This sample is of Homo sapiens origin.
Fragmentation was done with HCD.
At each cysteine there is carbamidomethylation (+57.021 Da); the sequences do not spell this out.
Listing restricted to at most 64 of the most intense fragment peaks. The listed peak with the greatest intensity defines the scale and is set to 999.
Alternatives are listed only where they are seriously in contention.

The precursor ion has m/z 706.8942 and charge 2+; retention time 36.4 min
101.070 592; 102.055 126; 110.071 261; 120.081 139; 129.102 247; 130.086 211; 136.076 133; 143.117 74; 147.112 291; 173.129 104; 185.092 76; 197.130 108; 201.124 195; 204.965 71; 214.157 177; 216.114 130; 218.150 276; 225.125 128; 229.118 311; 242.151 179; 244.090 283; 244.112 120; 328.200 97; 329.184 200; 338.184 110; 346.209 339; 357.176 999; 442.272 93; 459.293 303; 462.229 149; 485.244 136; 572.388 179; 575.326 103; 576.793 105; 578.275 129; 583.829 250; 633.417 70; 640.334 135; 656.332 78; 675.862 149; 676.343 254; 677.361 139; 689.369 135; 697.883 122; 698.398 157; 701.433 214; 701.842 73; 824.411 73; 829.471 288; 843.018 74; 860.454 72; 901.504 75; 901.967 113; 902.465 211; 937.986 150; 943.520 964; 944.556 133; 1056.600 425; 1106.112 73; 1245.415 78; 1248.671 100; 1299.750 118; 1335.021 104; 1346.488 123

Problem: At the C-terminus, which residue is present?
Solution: Lysine (K).

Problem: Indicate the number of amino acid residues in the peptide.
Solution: The peptide has 12 residues.

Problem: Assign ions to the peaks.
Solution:
- b3+, 357.176
- y8+, 943.520
- imm. Q, 101.070
- y9+, 1056.600
- y3+, 346.209
- b2+, 229.118
- y4+, 459.293
- y1+, 147.112
- y7+, 829.471
- y2+, 218.150
- y10-H2O++, 583.829
- y1-H2O+, 129.102
- y1-NH3+, 130.086
- a3+, 329.184
- a2+, 201.124
- int. QI, 242.151
- int. QI-CO, 214.157
- imm. E, 102.055
- precursor-H2O++, 697.883
- b11-H2O+, 1248.671
- y3-H2O+, 328.200
- y4-NH3+, 442.272

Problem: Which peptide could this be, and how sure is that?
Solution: LDQINQELIQAK
Chance of being right: 99%

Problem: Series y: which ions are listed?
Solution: y1, y2, y3, y4, y7, y8 and y9.